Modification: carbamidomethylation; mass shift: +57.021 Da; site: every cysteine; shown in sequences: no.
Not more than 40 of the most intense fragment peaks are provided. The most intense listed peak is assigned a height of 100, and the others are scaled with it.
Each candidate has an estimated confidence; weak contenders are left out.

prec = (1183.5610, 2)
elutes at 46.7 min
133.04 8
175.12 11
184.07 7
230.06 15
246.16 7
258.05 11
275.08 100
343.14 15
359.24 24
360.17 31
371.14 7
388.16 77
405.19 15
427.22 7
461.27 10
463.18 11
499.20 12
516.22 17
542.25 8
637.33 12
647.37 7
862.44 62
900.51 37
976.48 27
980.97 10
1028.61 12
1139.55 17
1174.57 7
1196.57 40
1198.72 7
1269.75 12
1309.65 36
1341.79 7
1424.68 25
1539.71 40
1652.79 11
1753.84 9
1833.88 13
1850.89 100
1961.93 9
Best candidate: CNIQPTIDDLGYNPQYDLAR
Match probability: 0.99
Modified residues: only the fixed ones; Monoisotopic mass: 2365.1009 Da; Precursor error: +2.8 ppm; Matched intensity: 82%; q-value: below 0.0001; Observed mass: 2365.107 Da
Marked peaks:
| m/z | ion |
|---|---|
| 175.12 | y1 |
| 246.16 | y2 |
| 359.24 | y3 |
| 637.33 | y5 |
| 862.44 | y7 |
| 976.48 | y8 |
| 1139.55 | y9 |
| 1196.57 | y10 |
| 1309.65 | y11 |
| 1424.68 | y12 |
| 1539.71 | y13 |
| 1652.79 | y14 |
| 1753.84 | y15 |
| 1850.89 | y16 |
| 275.08 | b2 |
| 388.16 | b3 |
| 516.22 | b4 |
| 1833.88 | y16-NH3 |
| 1961.93 | y17-NH3 |
| 980.97 | y17-H2O^2 |
| 258.05 | b2-NH3 |
| 371.14 | b3-NH3 |
| 499.20 | b4-NH3 |
| 133.04 | a1 |
| 360.17 | a3 |
| 427.22 | internal PTID |
| 542.25 | internal PTIDD |

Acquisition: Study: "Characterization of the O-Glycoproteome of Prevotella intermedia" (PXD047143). The biological material was derived from Prevotella intermedia ATCC 25611 = DSM 20706. The sample: strain: ATCC 25611. Protease: trypsin. The data come from Orbitrap Fusion Lumos.